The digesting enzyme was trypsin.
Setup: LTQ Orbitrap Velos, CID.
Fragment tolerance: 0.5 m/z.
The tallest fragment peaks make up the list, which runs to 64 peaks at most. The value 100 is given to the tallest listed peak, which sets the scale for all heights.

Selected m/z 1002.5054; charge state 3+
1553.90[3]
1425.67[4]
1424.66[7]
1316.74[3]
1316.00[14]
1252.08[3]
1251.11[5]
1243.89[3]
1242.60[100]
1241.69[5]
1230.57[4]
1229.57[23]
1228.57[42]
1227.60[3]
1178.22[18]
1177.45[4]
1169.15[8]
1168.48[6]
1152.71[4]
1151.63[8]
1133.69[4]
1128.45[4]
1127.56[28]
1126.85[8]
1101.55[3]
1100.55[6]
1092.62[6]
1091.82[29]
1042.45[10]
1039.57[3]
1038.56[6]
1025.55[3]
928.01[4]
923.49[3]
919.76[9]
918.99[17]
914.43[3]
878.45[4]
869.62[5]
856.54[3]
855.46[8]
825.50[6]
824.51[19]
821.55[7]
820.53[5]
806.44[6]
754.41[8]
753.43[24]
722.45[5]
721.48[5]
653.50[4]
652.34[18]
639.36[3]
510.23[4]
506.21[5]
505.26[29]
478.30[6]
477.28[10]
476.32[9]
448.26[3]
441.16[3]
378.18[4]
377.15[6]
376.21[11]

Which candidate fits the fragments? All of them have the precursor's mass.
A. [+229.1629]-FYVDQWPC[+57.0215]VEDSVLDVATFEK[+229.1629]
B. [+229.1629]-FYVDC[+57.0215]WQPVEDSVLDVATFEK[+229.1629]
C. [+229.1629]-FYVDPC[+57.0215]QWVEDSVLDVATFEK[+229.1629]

B, peptide [+229.1629]-FYVDC[+57.0215]WQPVEDSVLDVATFEK[+229.1629].

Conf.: very high, 99%
Fragment assignments: b7 (1228.57) | y2 (505.26) | b16²⁺ (1091.82) | y4 (753.43) | b7 isotope (1229.57) | y5 (824.51) | y3 (652.34) | b13-H2O²⁺ (918.99) | b20²⁺ (1316.00) | y1 (376.21) | b15²⁺ (1042.45) | y17²⁺ or b17²⁺ (1126.85) | y8 (1151.63) | b9 (1424.66) | y5-H2O (806.44) | b6 (1100.55) | y5 isotope (825.50) | y7 (1038.56) | y2 isotope (506.21) | b19²⁺ (1251.11) | b18²⁺ (1177.45) | b13²⁺ (928.01) | b9 isotope (1425.67) | y8-H2O (1133.69) | y3 isotope (653.50) | y8 isotope (1152.71) | b12²⁺ (878.45) | y6 (923.49) | b6 isotope (1101.55) | b3 (639.36) | b5 (914.43) | y7 isotope (1039.57)